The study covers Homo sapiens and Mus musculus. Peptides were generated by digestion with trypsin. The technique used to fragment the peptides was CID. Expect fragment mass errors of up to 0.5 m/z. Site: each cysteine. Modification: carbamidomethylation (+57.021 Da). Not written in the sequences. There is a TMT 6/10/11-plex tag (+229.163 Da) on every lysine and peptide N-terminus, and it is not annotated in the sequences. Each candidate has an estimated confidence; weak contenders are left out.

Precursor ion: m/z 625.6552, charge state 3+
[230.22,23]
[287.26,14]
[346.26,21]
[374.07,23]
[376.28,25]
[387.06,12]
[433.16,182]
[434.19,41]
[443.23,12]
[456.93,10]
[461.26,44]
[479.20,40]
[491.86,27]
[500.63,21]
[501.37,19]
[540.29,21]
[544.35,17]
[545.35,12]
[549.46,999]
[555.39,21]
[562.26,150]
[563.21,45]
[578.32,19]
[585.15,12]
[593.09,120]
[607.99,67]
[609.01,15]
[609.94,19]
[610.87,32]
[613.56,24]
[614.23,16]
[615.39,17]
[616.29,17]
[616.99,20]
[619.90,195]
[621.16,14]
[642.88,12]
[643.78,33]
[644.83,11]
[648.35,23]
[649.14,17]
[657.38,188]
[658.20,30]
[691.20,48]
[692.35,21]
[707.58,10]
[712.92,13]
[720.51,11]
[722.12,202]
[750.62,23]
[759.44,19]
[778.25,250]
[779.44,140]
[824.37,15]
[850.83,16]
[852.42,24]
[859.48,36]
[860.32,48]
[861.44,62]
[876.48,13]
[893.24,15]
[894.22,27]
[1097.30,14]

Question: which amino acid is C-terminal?
Lysine (K)

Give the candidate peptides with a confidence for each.
RYTSSSADSEEGK
Match confidence: 0.99
Not ruled out: none in contention

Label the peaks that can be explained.
y4 2+ = 346.26, y1 = 376.28, y2 = 433.16, y2 isotope = 434.19, b7 2+ = 491.86, b8-H2O 2+ = 540.29, b8 2+ = 549.46, y3 = 562.26, y3 isotope = 563.21, b9 2+ = 593.09, p-H2O 3+ = 619.90, b10-H2O 2+ = 648.35, b10 2+ = 657.38, y4 = 691.20, y4 isotope = 692.35, b11 2+ = 722.12, y5 = 778.25, y5 isotope = 779.44

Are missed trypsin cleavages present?
Cleavage did not occur after R1; the total is 1.

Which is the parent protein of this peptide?
Teneurin-4 (TENM4, Q6N022, Homo sapiens), residues 21 to 33; number of other genes with the same peptide: 1.

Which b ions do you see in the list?
b7, b8, b9, b10 and b11.